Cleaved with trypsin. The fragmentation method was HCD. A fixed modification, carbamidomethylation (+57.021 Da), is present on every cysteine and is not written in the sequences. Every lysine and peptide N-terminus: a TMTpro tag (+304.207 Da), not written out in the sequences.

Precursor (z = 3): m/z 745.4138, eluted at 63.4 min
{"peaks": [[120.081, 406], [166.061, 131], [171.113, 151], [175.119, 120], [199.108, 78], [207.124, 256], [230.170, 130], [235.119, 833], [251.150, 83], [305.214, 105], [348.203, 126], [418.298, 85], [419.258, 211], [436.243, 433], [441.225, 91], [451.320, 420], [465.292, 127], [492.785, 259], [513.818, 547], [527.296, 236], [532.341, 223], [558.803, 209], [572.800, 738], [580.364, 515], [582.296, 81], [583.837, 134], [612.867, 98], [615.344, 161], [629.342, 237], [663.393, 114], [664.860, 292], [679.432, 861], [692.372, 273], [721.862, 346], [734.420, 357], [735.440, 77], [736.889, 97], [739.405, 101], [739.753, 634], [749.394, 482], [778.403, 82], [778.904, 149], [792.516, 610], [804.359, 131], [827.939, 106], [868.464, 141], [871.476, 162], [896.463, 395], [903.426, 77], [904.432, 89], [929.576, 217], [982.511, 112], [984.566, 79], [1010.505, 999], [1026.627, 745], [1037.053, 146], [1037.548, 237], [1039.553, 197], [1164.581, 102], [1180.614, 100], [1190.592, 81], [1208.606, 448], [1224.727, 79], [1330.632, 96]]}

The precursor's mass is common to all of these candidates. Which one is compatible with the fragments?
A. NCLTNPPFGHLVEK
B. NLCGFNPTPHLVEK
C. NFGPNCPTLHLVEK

B, namely NLCGFNPTPHLVEK.

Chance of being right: 99%
Assigned peaks:
ion	m/z
b6	1010.505
y3	679.432
PH internal	235.119
y6	1026.627
y4	792.516
y6^2	513.818
y2	580.364
b4	749.394
b8	1208.606
y1	451.320
imm(F)	120.081
b5	896.463
y10-18^2	734.420
b10^2	721.862
b3	692.372
PH-28 internal	207.124
b2	532.341
y5	929.576
b1	419.258
PT-28 internal	171.113
b11^2 isotope	778.904
a5	868.464
y5^2	465.292
PHL internal	348.203
a6	982.511
b12^2	827.939
whole tag	305.214
parent-18^3	739.405
a8	1180.614
y8^2	612.867
HL internal	251.150
b11^2	778.403
b8-18	1190.592
y8	1224.727
PT internal	199.108